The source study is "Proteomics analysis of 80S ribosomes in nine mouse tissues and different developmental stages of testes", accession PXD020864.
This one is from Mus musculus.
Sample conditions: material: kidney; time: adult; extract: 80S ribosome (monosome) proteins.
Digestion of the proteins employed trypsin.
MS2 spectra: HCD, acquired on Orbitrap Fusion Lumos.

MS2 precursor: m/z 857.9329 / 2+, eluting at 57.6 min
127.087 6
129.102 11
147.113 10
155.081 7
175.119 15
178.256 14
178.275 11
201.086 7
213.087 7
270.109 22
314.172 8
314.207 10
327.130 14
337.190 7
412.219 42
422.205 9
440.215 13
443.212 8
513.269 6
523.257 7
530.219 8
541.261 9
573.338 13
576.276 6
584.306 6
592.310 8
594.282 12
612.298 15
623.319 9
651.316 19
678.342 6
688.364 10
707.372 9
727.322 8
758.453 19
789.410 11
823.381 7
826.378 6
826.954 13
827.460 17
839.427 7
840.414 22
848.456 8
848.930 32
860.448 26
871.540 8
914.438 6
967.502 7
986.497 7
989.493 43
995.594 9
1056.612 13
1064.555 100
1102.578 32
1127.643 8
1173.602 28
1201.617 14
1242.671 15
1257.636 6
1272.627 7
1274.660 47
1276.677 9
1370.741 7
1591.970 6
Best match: GPDGLTALEATDNQAIK isolated at M+1
Confidence: 90%
Not ruled out: none
Modified residues: none
Chemical formula: C72H120N20O28
Monoisotopic mass: 1712.8581 Da
Share of listed intensity explained: 52%
Observed mass: 1713.851 Da (M+1 peak)
Order not shown by the fragments: G1-P2, N13-I16
Fragment annotation:
147.113 → y1
573.338 → y5
688.364 → y6
789.410 → y7
860.448 → y8
989.493 → y9
1102.578 → y10
1173.602 → y11
1274.660 → y12
155.081 → b2
270.109 → b3
327.130 → b4
440.215 → b5
541.261 → b6
612.298 → b7
129.102 → y1-H2O
314.207 → y3-NH3
1257.636 → y12-NH3
422.205 → b5-H2O
523.257 → b6-H2O
594.282 → b7-H2O
707.372 → b8-H2O
127.087 → a2
412.219 → a5
513.269 → a6
584.306 → a7
848.930 → precursor-NH3++
201.086 → EA internal
213.087 → PD internal
314.172 → ALE internal